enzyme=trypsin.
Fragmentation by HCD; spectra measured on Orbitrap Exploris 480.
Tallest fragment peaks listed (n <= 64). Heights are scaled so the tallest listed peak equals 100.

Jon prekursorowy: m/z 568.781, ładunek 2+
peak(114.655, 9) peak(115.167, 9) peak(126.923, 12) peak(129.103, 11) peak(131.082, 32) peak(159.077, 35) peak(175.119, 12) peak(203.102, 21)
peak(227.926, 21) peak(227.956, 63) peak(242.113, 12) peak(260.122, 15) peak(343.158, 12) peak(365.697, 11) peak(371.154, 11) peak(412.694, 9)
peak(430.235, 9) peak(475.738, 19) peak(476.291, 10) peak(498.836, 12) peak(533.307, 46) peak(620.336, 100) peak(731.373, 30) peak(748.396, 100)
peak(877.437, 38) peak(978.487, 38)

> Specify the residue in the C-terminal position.
Arginine, i.e. R.

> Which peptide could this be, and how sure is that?
SATEQSGTSIR (99%)

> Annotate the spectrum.
175.119 y1+, 476.291 y4+, 533.307 y5+, 620.336 y6+, 748.396 y7+, 877.437 y8+, 978.487 y9+, 159.077 b2+, 260.122 b3+, 731.373 y7-NH3+, 365.697 y7-H2O++, 242.113 b3-H2O+, 371.154 b4-H2O+, 131.082 a2+

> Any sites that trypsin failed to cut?
No missed cleavages.

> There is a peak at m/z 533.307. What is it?
The signal at m/z 533.307 is annotated y5+: the last 5 residues (GTSIR), charge 1+.

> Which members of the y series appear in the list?
y1, y4, y5, y6, y7, y8 and y9.